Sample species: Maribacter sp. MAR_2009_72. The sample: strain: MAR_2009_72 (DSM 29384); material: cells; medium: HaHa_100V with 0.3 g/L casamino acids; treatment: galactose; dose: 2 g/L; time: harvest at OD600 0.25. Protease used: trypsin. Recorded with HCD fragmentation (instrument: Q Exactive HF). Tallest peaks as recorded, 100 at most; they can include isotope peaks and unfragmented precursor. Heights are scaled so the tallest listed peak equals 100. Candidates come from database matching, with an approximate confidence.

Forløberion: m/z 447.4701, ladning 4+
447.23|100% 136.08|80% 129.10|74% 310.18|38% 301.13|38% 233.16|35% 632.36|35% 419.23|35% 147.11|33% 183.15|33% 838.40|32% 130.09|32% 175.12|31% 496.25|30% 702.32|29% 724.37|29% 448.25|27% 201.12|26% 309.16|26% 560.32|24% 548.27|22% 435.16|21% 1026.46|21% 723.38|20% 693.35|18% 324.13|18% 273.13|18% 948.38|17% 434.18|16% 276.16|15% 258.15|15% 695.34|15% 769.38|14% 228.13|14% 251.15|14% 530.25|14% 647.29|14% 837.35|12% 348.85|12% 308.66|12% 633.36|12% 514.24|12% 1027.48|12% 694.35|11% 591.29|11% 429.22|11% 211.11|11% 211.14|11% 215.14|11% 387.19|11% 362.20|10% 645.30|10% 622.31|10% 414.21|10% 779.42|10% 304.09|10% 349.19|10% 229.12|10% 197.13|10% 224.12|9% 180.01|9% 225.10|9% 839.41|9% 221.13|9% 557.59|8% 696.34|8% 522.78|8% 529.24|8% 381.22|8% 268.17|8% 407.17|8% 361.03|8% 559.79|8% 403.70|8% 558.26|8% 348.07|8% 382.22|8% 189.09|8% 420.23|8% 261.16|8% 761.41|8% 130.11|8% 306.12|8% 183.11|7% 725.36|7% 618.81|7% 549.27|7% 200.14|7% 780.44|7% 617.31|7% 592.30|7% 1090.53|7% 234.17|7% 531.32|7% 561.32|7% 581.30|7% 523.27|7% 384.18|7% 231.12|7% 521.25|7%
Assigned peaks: y1 +K at 147.11 | y2 +Y at 310.18 | y3^2 +H at 224.12 | y4 +I at 560.32 | y5 +Y at 723.38 | y5^2 at 362.20 | y6 +D at 838.40 | y8 +GM at 1026.46 | y10^2 +PI at 618.81 | b2 +VQ at 228.13 | b7 at 761.41 | y1-H2O at 129.10 | y1-NH3 at 130.09 | y3-H2O at 429.22 | b2-NH3 at 211.11 | a2 at 200.14 | internal-PIG at 268.17 | internal-GEH-H2O at 306.12 | internal-GEH at 324.13 | internal-YIH at 414.21 | internal-DYIH at 529.24 | Imm-Y at 136.08 | y1-H2O+i at 130.11 | y4+i at 561.32 | y6+i at 839.41
What it could be: {"VQGEHPIGMDYIHYK": 0.99}
Chemical formula: C81H119N21O23S
Error: +0.3 ppm
Intensity explained: 31%
Backbone bonds with an ion: 9 of 14
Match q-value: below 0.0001
Residues the ladder does not order: V1-Q2, G3-H5, P6-I7, G8-M9